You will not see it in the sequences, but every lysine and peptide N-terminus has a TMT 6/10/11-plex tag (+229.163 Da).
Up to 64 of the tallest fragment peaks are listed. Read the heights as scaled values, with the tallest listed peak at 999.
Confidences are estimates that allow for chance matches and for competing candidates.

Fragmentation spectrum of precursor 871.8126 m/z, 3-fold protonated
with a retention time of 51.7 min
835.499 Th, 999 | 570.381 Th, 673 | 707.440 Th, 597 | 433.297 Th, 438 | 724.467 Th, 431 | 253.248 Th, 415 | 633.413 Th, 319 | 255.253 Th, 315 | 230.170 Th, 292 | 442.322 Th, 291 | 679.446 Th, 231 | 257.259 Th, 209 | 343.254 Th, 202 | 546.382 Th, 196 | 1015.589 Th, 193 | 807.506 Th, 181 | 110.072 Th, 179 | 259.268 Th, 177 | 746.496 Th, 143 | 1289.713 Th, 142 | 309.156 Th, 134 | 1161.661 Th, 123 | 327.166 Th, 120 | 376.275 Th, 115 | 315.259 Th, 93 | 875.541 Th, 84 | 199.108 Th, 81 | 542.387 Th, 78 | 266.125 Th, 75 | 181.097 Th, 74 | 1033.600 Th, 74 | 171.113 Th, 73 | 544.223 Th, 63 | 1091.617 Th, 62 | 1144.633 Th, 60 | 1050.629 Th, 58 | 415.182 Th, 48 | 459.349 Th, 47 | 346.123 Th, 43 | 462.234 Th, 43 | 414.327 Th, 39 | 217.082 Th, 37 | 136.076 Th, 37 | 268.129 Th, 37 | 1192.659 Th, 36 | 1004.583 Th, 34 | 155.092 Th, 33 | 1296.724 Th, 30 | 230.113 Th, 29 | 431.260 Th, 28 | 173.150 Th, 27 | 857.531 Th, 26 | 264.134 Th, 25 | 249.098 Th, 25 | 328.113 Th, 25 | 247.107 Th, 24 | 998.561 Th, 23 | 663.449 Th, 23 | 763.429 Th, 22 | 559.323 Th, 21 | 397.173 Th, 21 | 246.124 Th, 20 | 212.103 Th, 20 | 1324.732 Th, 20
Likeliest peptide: LVQHQPTQYPTSEELSIGK
Estimated confidence: 99%
Alternative assignments: none in contention
Modifications: only the fixed ones; Chemical formula: C111[13C]8H191N27[15N]2O36; Calculated mass: 2612.4216 Da; From protein: small monomeric GTPase (KIW84_030634, A0A9D4XNF1); Protein's organism: Pisum sativum; Neutral mass: 2612.416 Da; Residues the ladder does not order: P6-T7
Annotation:
110.072 imm(H)
136.076 imm(Y)
171.113 internal IG
181.097 internal PT-H2O
199.108 internal PT
212.103 internal TQ-H2O
217.082 internal SE
230.113 internal TQ
230.170 tag ion
266.125 internal QH
309.156 internal QPT-H2O
315.259 a1
327.166 internal QPT
328.113 internal SEE-H2O
343.254 b1
346.123 internal SEE
376.275 y1
414.327 a2
415.182 internal PTSE
433.297 y2
442.322 b2
542.387 a3
544.223 internal PTSEE
546.382 y3
570.381 b3
633.413 y4
679.446 a4
707.440 b4
746.496 y5
807.506 a5
835.499 b5
857.531 y6-H2O
875.541 y6
1004.583 y7
1015.589 b7-H2O
1033.600 b7
1091.617 y8
1144.633 b8-NH3
1161.661 b8
1192.659 y9
1289.713 y10
1296.724 a9
1324.732 b9

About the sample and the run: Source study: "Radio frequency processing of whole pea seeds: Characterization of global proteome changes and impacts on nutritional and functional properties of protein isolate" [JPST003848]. The sample comes from Lathyrus oleraceus subsp. oleraceus. Sample details: material: seed protein isolate. Protease for the digest: trypsin. The mass spectrometer used for acquisition was Q Exactive.